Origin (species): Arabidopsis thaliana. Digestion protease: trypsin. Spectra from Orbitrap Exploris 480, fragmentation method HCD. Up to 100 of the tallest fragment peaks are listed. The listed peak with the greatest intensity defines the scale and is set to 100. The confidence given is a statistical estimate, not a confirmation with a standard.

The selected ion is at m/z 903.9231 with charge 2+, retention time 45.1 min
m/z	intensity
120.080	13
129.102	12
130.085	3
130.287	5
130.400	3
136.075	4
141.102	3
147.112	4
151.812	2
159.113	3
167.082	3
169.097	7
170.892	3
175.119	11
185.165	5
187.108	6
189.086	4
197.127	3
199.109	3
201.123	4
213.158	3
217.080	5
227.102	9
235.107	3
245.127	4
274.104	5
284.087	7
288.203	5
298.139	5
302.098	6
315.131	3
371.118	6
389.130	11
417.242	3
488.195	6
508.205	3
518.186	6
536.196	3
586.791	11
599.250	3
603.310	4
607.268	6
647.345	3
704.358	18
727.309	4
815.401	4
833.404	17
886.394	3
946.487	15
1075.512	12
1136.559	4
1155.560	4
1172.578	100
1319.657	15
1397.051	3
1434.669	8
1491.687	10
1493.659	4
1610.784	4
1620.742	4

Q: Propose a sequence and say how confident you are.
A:
1. VSEGDFPEIEGTEELR (confident, 99%)

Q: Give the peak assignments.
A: 120.080 [immonium F] | 159.113 [a2] | 169.097 [b2-H2O] | 175.119 [y1] | 187.108 [b2] | 189.086 [int(SE-CO)] | 199.109 [int(PE-CO)] | 217.080 [int(SE)] | 227.102 [int(PE)] | 245.127 [int(FP)] | 274.104 [int(SEG)] | 284.087 [int(EGD-H2O)] | 288.203 [y2] | 298.139 [b3-H2O] | 302.098 [int(EGD)] | 389.130 [int(SEGD)] | 417.242 [y3] | 488.195 [b5] | 586.791 [y10 2+] | 647.345 [y5] | 704.358 [y6] | 815.401 [y7-H2O] | 833.404 [y7] | 946.487 [y8] | 1075.512 [y9] | 1155.560 [y10-NH3] | 1172.578 [y10] | 1319.657 [y11] | 1434.669 [y12] | 1491.687 [y13] | 1620.742 [y14]

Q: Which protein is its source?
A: Rhodanese-like domain-containing protein 10 (STR10, Q9SR92), residues 173 to 188; number of other genes with the same peptide: 4.